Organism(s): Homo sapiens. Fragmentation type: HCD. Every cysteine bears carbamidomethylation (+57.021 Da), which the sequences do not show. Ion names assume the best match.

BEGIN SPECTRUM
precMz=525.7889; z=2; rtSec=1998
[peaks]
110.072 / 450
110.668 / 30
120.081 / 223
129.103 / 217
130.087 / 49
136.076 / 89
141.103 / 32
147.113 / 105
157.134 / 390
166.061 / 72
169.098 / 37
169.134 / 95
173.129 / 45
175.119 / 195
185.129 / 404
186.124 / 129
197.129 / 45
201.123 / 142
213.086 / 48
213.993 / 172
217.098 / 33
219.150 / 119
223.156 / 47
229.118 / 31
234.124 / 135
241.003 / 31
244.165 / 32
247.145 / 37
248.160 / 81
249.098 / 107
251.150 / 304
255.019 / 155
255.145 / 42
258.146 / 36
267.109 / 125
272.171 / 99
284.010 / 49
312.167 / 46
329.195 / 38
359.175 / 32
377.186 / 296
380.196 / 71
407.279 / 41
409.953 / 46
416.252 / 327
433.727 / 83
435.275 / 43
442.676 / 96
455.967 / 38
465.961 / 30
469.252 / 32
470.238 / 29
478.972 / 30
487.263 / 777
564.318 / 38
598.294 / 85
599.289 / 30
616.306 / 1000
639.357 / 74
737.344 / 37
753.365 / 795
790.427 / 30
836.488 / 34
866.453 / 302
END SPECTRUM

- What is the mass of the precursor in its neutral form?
  Neutral mass = 2 × (m/z − 1.00728) = 1049.563 Da.

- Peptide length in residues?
  The peptide has 10 residues.

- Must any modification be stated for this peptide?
  The answer is no.

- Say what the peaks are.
  y6 at 616.31, y7 at 753.37, y5 at 487.26, imm H at 110.07, b2 at 185.13, a2 at 157.13, int. LH at 251.15, y8 at 866.45, y7^2 at 377.19, y1 at 175.12, int. HE at 267.11, int. HE-H2O at 249.10, y2 at 272.17, y6-H2O at 598.29, y8^2 at 433.73, int. LHE at 380.20, int. LH-CO at 223.16, y3-NH3 at 312.17, b4 at 435.28, y2-NH3 at 255.15, a4 at 407.28, y3 at 329.20, b5 at 564.32, y5-H2O at 469.25, y5-NH3 at 470.24

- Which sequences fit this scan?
  ALLHEGTGPR
Conf.: very high
Close rivals: none

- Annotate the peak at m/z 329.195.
  The signal at m/z 329.195 corresponds to y3, namely the last 3 residues (GPR), charge 1+.

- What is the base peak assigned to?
  Peak m/z 616.306 -> y6: the last 6 residues (EGTGPR), charge 1+.

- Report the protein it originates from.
  Structural maintenance of chromosomes protein 3 (SMC3, Q9UQE7), residues 63 to 72.

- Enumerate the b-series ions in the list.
  b2, b4 and b5.